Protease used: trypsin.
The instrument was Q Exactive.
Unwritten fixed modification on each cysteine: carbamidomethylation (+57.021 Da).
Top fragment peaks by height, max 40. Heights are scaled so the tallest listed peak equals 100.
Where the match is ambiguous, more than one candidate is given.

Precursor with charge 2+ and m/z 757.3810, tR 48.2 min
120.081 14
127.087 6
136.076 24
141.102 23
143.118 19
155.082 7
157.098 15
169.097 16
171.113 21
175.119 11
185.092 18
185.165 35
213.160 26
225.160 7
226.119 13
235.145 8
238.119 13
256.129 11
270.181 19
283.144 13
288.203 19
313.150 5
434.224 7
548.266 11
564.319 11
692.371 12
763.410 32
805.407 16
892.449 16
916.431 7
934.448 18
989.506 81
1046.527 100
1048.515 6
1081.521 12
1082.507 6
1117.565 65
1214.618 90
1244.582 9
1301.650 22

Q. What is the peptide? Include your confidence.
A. GLVYFEGSLNSAEK [firm, 99%]

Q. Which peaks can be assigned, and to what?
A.
ion	m/z
Imm-F	120.081
Imm-Y	136.076
a2	143.118
b2	171.113
b3	270.181
y4	434.224
y5	548.266
y8	805.407
y9-18	916.431
y9	934.448
y10	1081.521
y11	1244.582

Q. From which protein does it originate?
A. Soluble ligand binding domain-containingprotein (TPE_1069, S5ZTV9, Treponema pedis), residues 291 to 304.